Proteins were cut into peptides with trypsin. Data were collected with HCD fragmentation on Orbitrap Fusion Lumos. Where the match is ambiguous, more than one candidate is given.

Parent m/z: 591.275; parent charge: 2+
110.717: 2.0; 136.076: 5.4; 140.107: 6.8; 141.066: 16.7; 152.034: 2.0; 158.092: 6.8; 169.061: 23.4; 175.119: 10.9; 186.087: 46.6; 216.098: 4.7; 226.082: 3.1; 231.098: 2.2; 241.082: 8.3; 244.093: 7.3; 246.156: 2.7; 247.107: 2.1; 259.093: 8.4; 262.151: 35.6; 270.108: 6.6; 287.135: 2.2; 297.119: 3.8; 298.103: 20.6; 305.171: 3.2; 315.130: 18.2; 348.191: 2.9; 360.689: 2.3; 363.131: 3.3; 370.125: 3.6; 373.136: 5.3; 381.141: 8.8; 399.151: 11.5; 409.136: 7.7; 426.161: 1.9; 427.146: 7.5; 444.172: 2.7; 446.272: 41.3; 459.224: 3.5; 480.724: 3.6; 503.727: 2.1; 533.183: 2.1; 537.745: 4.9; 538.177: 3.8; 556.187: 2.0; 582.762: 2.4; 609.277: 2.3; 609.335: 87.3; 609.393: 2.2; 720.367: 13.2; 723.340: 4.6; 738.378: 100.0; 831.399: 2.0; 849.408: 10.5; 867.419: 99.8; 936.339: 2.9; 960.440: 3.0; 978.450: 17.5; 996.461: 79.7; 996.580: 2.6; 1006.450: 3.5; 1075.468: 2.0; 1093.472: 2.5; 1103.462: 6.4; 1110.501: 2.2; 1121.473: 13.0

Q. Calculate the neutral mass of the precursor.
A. From (m/z − 1.00728) × 2 we get 1180.535 Da.

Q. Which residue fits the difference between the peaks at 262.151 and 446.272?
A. The step is 184.121; lysine (K) with propionylation has residue mass 184.121 and matches it.

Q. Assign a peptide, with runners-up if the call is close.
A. ANEEEYK(+56.03)SR
Confidence: highly likely
Close rivals: none

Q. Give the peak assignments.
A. y1 at 175.119, y2 at 262.151, y3 at 446.272, y4 at 609.335, y4++ at 305.171, y5 at 738.378, y6 at 867.419, y7 at 996.461, y8 at 1110.501, b2 at 186.087, b3 at 315.130, b4 at 444.172, y5-H2O at 720.367, y5-H2O++ at 360.689, y6-H2O at 849.408, y7-H2O at 978.450, y8-NH3 at 1093.472, b2-NH3 at 169.061, b3-H2O at 297.119, b3-NH3 at 298.103, b4-H2O at 426.161, b4-NH3 at 427.146, b5-NH3 at 556.187, a2 at 158.092, a3 at 287.135, parent-NH3++ at 582.762, NE-CO internal at 216.098, NE-H2O internal at 226.082, EE-CO internal at 231.098, EE-H2O internal at 241.082, NE internal at 244.093, EE internal at 259.093, YK(+56.03) internal at 348.191, NEE internal at 373.136, imm Y at 136.076

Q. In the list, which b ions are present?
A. b2, b3 and b4.

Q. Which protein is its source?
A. Large ribosomal subunit protein uL18 (rpl18p, A0A060HR24, Nitrososphaera viennensis), residues 152 to 160.

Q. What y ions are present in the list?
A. y1, y2, y3, y4, y5, y6, y7 and y8.